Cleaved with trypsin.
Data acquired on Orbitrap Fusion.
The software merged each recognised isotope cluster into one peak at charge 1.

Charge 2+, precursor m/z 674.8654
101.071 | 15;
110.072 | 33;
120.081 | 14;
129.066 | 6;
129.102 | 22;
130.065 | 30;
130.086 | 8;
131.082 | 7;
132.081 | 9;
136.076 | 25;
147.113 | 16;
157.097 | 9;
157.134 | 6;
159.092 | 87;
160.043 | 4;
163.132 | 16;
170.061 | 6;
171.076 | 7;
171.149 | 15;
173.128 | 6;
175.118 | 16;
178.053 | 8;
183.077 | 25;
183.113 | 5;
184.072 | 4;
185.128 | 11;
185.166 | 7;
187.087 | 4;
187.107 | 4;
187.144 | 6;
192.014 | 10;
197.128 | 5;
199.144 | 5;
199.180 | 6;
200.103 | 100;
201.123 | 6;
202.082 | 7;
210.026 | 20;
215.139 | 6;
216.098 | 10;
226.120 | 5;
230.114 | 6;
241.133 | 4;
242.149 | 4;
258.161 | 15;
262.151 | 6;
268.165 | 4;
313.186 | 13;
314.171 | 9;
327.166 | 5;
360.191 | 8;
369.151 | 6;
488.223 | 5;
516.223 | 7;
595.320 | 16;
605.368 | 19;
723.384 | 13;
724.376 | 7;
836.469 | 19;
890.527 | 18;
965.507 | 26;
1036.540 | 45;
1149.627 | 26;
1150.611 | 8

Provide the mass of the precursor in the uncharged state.
With 1.00728 as the proton mass, (m/z − 1.00728) × 2 = 1347.716 Da.

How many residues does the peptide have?
Length: 12 residues.

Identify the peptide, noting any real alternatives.
AQIAELQSFVSR (firm)

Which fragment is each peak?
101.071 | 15 imm(Q);
110.072 | 33 ?;
120.081 | 14 imm(F);
129.066 | 6 ?;
129.102 | 22 ?;
130.065 | 30 ?;
130.086 | 8 ?;
131.082 | 7 ?;
132.081 | 9 ?;
136.076 | 25 ?;
147.113 | 16 ?;
157.097 | 9 ?;
157.134 | 6 ?;
159.092 | 87 ?;
160.043 | 4 ?;
163.132 | 16 ?;
170.061 | 6 ?;
171.076 | 7 ?;
171.149 | 15 ?;
173.128 | 6 ?;
175.118 | 16 y1;
178.053 | 8 ?;
183.077 | 25 b2-NH3;
183.113 | 5 ?;
184.072 | 4 ?;
185.128 | 11 ?;
185.166 | 7 ?;
187.087 | 4 ?;
187.107 | 4 ?;
187.144 | 6 ?;
192.014 | 10 ?;
197.128 | 5 ?;
199.144 | 5 ?;
199.180 | 6 ?;
200.103 | 100 b2;
201.123 | 6 ?;
202.082 | 7 ?;
210.026 | 20 ?;
215.139 | 6 ?;
216.098 | 10 ?;
226.120 | 5 ?;
230.114 | 6 ?;
241.133 | 4 ?;
242.149 | 4 ?;
258.161 | 15 ?;
262.151 | 6 y2;
268.165 | 4 ?;
313.186 | 13 b3;
314.171 | 9 int IAE;
327.166 | 5 ?;
360.191 | 8 ?;
369.151 | 6 ?;
488.223 | 5 ?;
516.223 | 7 ?;
595.320 | 16 y5;
605.368 | 19 ?;
723.384 | 13 y6;
724.376 | 7 ?;
836.469 | 19 y7;
890.527 | 18 ?;
965.507 | 26 y8;
1036.540 | 45 y9;
1149.627 | 26 y10;
1150.611 | 8 ?

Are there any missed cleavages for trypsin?
None present.

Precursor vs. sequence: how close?
We calculate m/z 674.8646, so the error is +1.2 ppm.

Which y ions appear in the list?
y1, y2, y5, y6, y7, y8, y9 and y10.